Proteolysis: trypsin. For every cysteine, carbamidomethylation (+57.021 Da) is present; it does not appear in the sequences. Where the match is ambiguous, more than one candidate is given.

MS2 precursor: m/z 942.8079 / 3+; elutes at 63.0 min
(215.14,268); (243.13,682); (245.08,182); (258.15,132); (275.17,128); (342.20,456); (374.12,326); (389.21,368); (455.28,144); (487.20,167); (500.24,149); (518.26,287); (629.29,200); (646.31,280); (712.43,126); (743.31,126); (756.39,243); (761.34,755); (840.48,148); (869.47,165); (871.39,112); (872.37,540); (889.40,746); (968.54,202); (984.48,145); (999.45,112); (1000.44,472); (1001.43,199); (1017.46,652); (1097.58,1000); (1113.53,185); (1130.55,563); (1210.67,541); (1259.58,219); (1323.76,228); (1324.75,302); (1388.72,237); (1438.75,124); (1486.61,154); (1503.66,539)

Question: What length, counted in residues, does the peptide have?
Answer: The peptide has 23 residues.

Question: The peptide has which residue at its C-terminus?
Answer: It is lysine (K).

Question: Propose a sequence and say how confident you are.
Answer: LEVLKEQQELIDEELQQDQENQK
Match confidence: 0.99

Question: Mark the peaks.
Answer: a2 at 215.14, b2 at 243.13, DE internal at 245.08, y2-NH3 at 258.15, y2 at 275.17, b3 at 342.20, DEE internal at 374.12, y3 at 389.21, b4 at 455.28, IDEE internal at 487.20, y4 at 518.26, y5-NH3 at 629.29, y5 at 646.31, b6 at 712.43, y6 at 761.34, b7 at 840.48, y7-H2O at 871.39, y7-NH3 at 872.37, y7 at 889.40, b8 at 968.54, y8-H2O at 999.45, y8-NH3 at 1000.44, y8 at 1017.46, b9 at 1097.58, y9 at 1130.55, b10 at 1210.67, y10 at 1259.58, b11 at 1323.76, y12 at 1503.66

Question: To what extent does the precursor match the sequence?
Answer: We calculate m/z 942.8050, so the error is +3.1 ppm.